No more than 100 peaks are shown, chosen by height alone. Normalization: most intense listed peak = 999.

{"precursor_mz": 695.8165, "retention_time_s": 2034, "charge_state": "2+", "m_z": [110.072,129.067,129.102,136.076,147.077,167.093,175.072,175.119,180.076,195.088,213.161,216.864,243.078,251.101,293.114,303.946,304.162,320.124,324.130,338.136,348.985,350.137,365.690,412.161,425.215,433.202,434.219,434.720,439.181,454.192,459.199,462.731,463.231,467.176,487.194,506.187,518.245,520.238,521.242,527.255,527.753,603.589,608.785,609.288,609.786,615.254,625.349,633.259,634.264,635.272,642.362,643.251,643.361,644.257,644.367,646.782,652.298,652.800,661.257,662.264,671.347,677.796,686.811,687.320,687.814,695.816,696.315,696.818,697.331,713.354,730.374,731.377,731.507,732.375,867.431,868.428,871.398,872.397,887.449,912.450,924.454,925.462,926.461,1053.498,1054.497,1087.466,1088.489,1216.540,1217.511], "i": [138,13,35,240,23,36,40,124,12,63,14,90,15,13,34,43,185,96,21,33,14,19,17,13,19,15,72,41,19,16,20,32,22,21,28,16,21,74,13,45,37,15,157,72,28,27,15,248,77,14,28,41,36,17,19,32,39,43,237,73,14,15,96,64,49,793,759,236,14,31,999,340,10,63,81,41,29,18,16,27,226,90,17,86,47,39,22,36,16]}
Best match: SSYEGHPLSEER, 99%
PTMs: none
Molecular formula: C58H87N17O23
Calculated mass: 1389.6161 Da
Mass error: +1.7 ppm
Backbone bonds with an ion: 10 of 11
Residues the ladder does not order: P7-L8
Peak annotations: {"175.119": "y1", "304.162": "y2", "433.202": "y3", "520.238": "y4", "730.374": "y6", "365.690": "y6²⁺", "867.431": "y7", "434.219": "y7²⁺", "924.454": "y8", "462.731": "y8²⁺", "1053.498": "y9", "527.255": "y9²⁺", "608.785": "y10²⁺", "652.298": "y11²⁺", "175.072": "b2", "338.136": "b3", "467.176": "b4", "661.257": "b6", "871.398": "b8", "1087.466": "b10", "713.354": "y6-NH3", "425.215": "y7-H2O²⁺", "518.245": "y9-H2O²⁺", "320.124": "b3-H2O", "506.187": "b5-H2O", "643.251": "b6-H2O", "147.077": "a2", "439.181": "a4", "633.259": "a6", "686.811": "p-H2O²⁺", "695.816": "p²⁺", "167.093": "internal-GH-CO", "195.088": "internal-GH", "251.101": "internal-SY", "293.114": "internal-YE", "324.130": "internal-EGH", "350.137": "internal-YEG", "487.194": "internal-YEGH", "110.072": "H immonium", "136.076": "Y immonium", "434.720": "y7²⁺+i", "463.231": "y8²⁺+i", "521.242": "y4+i", "527.753": "y9²⁺+i", "609.288": "y10²⁺+i", "609.786": "y10²⁺+2i", "634.264": "a6+i", "635.272": "a6+2i", "644.257": "b6-H2O+i", "652.800": "y11²⁺+i", "662.264": "b6+i", "696.315": "p²⁺+i", "696.818": "p²⁺+2i", "731.377": "y6+i", "732.375": "y6+2i", "868.428": "y7+i", "872.397": "b8+i", "925.462": "y8+i", "926.461": "y8+2i", "1054.497": "y9+i"}

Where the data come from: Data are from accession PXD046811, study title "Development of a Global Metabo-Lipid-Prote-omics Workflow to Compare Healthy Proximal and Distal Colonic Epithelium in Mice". Taxon: Mus musculus. Sample conditions: genotype: wild type; health: healthy. Cleavage enzyme: trypsin. Fragment spectra were generated by HCD and measured on Q Exactive HF-X.